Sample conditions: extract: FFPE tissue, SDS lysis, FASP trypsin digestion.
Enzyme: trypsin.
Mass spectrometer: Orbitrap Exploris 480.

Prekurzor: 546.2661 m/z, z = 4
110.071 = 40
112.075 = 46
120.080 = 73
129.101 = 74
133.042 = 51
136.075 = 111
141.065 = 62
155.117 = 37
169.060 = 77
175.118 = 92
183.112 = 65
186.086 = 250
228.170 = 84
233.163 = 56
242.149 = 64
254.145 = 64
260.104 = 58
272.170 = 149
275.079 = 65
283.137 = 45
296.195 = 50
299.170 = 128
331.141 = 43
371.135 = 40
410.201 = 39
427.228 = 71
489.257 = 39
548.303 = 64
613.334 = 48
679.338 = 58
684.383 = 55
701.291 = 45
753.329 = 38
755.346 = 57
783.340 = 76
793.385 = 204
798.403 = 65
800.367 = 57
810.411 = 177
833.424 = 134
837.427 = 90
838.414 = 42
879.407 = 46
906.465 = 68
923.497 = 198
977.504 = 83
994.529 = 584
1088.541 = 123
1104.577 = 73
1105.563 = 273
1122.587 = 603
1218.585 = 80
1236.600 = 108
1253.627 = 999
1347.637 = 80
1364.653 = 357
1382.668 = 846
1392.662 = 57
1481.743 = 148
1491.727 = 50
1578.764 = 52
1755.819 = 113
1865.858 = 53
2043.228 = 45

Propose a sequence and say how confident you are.
1. ANLQC(+57.02)NVEMQAINMHRPR - 99%

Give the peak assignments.
175.118 -> y1 +R, 272.170 -> y2 +P, 810.411 -> y6, 923.497 -> y7 +I, 994.529 -> y8 +A, 1122.587 -> y9 +Q, 1253.627 -> y10 +M, 1382.668 -> y11 +E, 1481.743 -> y12 +V, 1755.819 -> y14 +C(+57.02)N, 186.086 -> b2 +AN, 299.170 -> b3 +L, 427.228 -> b4 +Q, 800.367 -> b7 +C(+57.02)NV, 548.303 -> y4-NH3, 679.338 -> y5-NH3, 793.385 -> y6-NH3, 906.465 -> y7-NH3, 977.504 -> y8-NH3, 489.257 -> y8-NH3²⁺, 1105.563 -> y9-NH3, 1236.600 -> y10-NH3, 1364.653 -> y11-H2O, 1578.764 -> y13-NH3, 1865.858 -> y15-H2O, 169.060 -> b2-NH3, 410.201 -> b4-NH3, 783.340 -> b7-NH3, 242.149 -> int. LQ, 260.104 -> int. MQ, 275.079 -> int. C(+57.02)N, 331.141 -> int. MQA, 110.071 -> H immonium, 133.042 -> C(cam) immonium

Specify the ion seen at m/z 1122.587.
m/z 1122.587 is due to y9, that is, the last 9 residues (QAINMHRPR), charge 1+.

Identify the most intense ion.
It is y10 at m/z 1253.627: the last 10 residues (MQAINMHRPR), charge 1+.